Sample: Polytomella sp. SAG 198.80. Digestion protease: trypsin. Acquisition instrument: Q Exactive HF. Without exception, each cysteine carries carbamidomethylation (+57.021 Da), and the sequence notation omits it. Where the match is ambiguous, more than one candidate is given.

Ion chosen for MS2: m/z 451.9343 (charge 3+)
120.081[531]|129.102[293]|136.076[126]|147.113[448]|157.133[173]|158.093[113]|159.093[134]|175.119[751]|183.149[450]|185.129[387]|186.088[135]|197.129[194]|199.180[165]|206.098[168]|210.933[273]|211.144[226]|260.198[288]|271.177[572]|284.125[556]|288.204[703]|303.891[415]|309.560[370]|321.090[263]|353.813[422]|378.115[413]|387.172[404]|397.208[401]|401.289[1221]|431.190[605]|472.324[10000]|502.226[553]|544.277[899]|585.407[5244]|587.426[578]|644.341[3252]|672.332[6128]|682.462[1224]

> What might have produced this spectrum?
  LPEGFAGPIALLR, 99%

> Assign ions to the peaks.
immonium F 120.081, int(IA-CO) 157.133, y1-NH3 158.093, y1 175.119, a2 183.149, int(IA) 185.129, b2 211.144, y2-NH3 271.177, int(PEG) 284.125, y2 288.204, b4 397.208, y3 401.289, int(PEGF) 431.190, y4 472.324, int(PEGFA) 502.226, b5 544.277, y5 585.407, a7 644.341, b7 672.332, y6 682.462

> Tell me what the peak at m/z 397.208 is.
The peak at m/z 397.208 is b4: the first 4 residues (LPEG), charge 1+.

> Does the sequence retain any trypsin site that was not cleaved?
Count: 0.